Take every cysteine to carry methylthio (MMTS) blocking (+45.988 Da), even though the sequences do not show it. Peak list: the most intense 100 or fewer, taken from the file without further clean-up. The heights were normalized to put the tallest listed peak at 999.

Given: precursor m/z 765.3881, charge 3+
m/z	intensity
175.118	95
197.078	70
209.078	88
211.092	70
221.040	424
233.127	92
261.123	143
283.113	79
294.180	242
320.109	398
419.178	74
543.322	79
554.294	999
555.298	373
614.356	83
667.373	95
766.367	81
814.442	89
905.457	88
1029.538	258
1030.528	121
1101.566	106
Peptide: CAVVSAIGSAAFAAGSAFIPYFK [90%]
Modified residues: only the fixed ones
Elemental formula: C107H160N24O28S2
Monoisotopic mass: 2293.1275 Da
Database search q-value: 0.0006
From protein: Importin subunit beta-4 (KAP123, P40069)
Residues: 500-522
Peak assignments: 221.040 = b2; 233.127 = internal-PY-CO; 261.123 = internal-PY; 294.180 = y2; 320.109 = b3; 419.178 = b4; 554.294 = y4; 555.298 = y4+i; 667.373 = y5; 814.442 = y6; 1029.538 = y9

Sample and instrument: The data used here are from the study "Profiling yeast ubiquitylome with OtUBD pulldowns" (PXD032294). Sample organism: Saccharomyces cerevisiae. Recorded for this sample: material: whole cell lysate, affinity pulldown eluate; medium: YPD; time: mid-exponential phase. The digesting enzyme was trypsin. The spectra were recorded on Q Exactive.